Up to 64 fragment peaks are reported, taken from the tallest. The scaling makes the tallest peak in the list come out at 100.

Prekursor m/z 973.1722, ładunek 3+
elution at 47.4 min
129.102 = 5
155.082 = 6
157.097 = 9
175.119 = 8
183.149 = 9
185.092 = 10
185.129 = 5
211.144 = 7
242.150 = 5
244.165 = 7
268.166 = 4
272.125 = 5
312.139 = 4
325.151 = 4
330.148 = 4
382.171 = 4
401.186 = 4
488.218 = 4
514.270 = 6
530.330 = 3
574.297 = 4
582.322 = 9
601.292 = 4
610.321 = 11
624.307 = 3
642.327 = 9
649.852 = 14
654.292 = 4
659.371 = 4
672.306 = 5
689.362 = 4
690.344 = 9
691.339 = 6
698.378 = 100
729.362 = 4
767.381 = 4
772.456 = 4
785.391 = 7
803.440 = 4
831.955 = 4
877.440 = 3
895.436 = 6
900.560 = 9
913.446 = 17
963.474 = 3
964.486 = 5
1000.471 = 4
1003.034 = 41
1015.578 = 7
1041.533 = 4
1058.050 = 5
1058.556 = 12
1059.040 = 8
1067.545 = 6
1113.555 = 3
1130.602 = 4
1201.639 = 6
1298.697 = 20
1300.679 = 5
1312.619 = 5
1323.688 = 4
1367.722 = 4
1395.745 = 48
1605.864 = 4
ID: SPSPMTALQPGSTGPLPPADDKLEELIR
Posterior probability: 0.99
Modifications: none | Elemental formula: C127H209N33O43S | Observed mass: 2916.495 Da | Stretches of unproven order: S1-P2, P4-A7, P10-T13, P15-L16, E25-I27
Annotation: {"y12++": 698.378, "y12": 1395.745, "y19++": 1003.034, "y11": 1298.697, "b9": 913.446, "y11++": 649.852, "y20-NH3++": 1058.556, "b2": 185.092, "internal-PL-CO": 183.149, "y7": 900.560, "a2": 157.097, "internal-PMTALQ": 642.327, "y1": 175.119, "internal-PL": 211.144, "b8": 785.391, "y8": 1015.578, "internal-PMTAL": 514.270, "internal-PG": 155.082, "b9-H2O": 895.436, "y10": 1201.639, "b7": 672.306, "y20-H2O++": 1058.050, "b14": 1312.619, "b3": 272.125, "internal-LQ": 242.150, "internal-AL": 185.129, "internal-PMTA": 401.186, "b7-H2O": 654.292, "internal-PMT": 330.148, "y14++": 803.440, "y15++": 831.955, "y5": 659.371, "y9": 1130.602, "b8-H2O": 767.381, "y25++": 1323.688, "internal-GPL": 268.166, "y6": 772.456, "internal-PMT-H2O": 312.139, "y4": 530.330}

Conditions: Experimental condition: run type: standard. For these spectra the fragmentation method was HCD. The sample consists of synthetic peptides.